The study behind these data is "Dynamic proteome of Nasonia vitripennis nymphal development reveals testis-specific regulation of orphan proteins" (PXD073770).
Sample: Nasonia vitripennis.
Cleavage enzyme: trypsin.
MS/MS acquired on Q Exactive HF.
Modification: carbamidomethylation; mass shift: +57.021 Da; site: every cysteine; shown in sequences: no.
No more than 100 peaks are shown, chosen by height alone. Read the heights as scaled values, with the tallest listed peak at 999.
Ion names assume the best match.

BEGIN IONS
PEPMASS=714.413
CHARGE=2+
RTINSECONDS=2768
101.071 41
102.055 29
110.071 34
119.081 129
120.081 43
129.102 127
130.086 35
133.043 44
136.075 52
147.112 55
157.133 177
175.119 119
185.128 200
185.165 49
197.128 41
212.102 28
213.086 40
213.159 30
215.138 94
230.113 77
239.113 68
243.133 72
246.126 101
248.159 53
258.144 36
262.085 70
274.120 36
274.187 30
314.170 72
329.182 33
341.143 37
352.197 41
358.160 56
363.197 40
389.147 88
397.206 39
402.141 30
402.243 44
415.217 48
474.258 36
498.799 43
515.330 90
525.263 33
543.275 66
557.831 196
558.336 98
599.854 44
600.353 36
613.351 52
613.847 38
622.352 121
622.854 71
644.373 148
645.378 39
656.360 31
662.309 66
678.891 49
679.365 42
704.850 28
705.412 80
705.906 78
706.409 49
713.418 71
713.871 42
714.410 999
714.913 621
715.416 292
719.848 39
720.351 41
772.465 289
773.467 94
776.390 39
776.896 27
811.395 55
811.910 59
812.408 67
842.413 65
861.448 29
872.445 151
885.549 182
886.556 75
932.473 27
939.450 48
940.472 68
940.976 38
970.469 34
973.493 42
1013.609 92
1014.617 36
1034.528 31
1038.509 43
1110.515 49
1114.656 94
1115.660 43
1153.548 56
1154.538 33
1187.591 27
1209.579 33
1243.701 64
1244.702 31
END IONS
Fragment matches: y1 +R at 175.119 | y2 +V at 274.187 | y3 +Q at 402.243 | y4 +L at 515.330 | y5 +E at 644.373 | y6 +K at 772.465 | y7 +I at 885.549 | y8 +Q at 1013.609 | y9 +T at 1114.656 | y9++ at 557.831 | y10 +E at 1243.701 | y10++ at 622.352 | y11++ +L at 678.891 | b2 +AL at 185.128 | b3 +E at 314.170 | b4 +T at 415.217 | b5 +Q at 543.275 | b6 +I at 656.360 | y8-NH3++ at 498.799 | y10-H2O++ at 613.351 | b4-H2O at 397.206 | b5-H2O at 525.263 | a2 at 157.133 | prec-H2O++ at 705.412 | prec++ at 714.410 | int(TQ-H2O) at 212.102 | int(TQ) at 230.113 | int(KE) at 258.144 | immonium Q at 101.071 | immonium E at 102.055 | y9++ isotope at 558.336 | y10++ isotope at 622.854 | y5 isotope at 645.378 | prec++ isotope at 714.913 | prec++ 2nd isotope at 715.416 | y6 isotope at 773.467 | y7 isotope at 886.556 | y8 isotope at 1014.617 | y9 isotope at 1115.660 | y10 isotope at 1244.702
Leading candidate: ALETQIKELQVR
Posterior probability: 99%
PTMs: none
Chemical formula: C62H110N18O20
Calculated monoisotopic mass: 1426.8144 Da
Intensity explained: 61%
Bonds covered: 11 of 11
Order not fixed by the main ion series: none
Further peaks fit a co-eluting peptide: IEDVTPIPSDSTR (2+, m/z 715.36): b2 at 243.133 | b3 at 358.160 | y3 at 363.197 | y6 at 662.309 | y8 at 872.445 | y9 at 973.493 | y11 at 1187.591